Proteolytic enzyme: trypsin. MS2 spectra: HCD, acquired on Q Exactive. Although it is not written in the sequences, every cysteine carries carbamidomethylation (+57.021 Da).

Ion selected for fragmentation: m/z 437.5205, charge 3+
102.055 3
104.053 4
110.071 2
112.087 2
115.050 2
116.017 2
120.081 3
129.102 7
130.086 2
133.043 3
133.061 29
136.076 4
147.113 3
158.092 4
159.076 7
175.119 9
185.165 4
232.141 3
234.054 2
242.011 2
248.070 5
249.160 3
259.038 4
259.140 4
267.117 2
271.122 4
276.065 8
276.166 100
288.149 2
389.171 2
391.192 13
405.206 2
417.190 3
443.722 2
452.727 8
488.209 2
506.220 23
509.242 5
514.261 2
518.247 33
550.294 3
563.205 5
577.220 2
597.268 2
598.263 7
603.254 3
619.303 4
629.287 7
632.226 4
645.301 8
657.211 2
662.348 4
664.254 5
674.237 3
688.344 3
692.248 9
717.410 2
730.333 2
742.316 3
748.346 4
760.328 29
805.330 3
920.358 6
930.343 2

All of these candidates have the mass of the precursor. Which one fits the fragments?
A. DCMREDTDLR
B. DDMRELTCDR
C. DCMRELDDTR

C, namely DCMRELDDTR.

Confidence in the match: confident
Ions assigned: [(276.166, "y2"), (518.247, "y8++"), (506.220, "y4"), (391.192, "y3"), (175.119, "y1"), (692.248, "b5"), (452.727, "y7++"), (276.065, "b2"), (598.263, "y9++"), (920.358, "b7"), (248.070, "a2"), (509.242, "y8-H2O++"), (664.254, "a5"), (563.205, "b4"), (748.346, "y6"), (619.303, "y5"), (259.140, "y2-NH3"), (104.053, "imm(M)"), (158.092, "y1-NH3"), (102.055, "imm(E)"), (133.043, "imm(C(cam))"), (805.330, "b6"), (674.237, "b5-H2O"), (417.190, "int. MRE"), (488.209, "y4-H2O"), (112.087, "imm(R-NH3)"), (514.261, "int. RELD"), (577.220, "int. CMRE"), (443.722, "y7-H2O++"), (288.149, "int. MR"), (730.333, "y6-H2O")]